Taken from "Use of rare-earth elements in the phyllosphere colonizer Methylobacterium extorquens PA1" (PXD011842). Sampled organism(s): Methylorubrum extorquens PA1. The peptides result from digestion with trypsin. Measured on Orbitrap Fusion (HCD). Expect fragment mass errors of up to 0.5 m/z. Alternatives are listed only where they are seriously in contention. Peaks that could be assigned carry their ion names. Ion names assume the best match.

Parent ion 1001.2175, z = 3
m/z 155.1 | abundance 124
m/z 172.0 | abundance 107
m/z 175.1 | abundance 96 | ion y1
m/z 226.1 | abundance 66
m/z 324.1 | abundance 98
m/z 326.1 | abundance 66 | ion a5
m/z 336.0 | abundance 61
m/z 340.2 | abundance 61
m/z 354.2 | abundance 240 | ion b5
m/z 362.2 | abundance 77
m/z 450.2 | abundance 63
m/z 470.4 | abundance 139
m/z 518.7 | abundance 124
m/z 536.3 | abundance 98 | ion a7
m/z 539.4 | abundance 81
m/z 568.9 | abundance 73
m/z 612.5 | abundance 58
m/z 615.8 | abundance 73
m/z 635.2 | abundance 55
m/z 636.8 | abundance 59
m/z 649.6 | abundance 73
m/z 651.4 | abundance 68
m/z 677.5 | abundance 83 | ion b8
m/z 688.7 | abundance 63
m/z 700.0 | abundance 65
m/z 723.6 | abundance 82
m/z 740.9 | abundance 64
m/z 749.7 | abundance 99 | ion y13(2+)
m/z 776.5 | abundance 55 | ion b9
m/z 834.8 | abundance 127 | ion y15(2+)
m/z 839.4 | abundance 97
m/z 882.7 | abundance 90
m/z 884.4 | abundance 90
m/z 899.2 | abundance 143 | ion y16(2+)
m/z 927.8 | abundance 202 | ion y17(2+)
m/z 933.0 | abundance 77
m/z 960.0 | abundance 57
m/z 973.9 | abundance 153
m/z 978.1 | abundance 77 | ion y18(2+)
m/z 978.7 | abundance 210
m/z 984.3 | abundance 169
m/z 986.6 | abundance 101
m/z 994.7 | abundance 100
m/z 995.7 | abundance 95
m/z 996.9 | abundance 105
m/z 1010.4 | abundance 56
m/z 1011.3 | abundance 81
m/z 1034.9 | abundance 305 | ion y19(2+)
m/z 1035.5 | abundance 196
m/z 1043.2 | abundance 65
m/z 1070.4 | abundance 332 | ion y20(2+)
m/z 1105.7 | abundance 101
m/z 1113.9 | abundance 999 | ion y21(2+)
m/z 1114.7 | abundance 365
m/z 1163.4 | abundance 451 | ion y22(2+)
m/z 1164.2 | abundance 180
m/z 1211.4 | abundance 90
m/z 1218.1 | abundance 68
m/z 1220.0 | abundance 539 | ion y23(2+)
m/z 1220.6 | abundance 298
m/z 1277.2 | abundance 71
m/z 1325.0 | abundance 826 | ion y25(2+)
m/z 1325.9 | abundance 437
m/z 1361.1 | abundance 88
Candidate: GAGPAPILVSALTGEGLPELTERIEGQVAR
Est. probability: 90%
Also possible: none
Mods: none; Molecular formula: C131H221N37O43; Precursor mass error: +2.1 ppm; Precursor neutral mass: 3000.631 Da